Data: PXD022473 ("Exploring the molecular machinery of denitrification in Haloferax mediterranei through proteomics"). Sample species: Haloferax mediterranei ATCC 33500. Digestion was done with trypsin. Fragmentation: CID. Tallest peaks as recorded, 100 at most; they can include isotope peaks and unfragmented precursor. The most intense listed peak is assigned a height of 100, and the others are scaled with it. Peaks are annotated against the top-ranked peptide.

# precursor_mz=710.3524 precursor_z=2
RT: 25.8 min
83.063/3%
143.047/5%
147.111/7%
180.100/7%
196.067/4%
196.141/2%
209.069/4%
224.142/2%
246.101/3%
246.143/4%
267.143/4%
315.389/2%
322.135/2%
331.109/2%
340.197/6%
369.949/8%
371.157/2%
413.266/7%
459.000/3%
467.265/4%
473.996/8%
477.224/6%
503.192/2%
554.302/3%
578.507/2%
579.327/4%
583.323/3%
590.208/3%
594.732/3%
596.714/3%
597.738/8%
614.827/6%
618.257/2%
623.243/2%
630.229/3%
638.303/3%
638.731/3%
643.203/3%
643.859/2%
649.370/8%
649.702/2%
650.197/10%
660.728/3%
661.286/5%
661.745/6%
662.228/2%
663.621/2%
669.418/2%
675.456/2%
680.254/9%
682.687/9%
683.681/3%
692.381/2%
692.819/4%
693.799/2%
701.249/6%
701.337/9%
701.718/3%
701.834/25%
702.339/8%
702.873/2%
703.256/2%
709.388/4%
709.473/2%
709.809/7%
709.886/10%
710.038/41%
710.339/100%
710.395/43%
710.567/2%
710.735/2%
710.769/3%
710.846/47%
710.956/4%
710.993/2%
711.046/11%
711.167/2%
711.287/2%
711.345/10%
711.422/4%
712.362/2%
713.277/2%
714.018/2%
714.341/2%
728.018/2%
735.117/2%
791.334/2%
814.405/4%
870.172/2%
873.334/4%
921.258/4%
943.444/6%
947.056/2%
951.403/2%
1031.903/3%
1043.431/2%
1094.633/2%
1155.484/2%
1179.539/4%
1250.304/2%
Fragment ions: none
Proposed peptide: no peptide assigned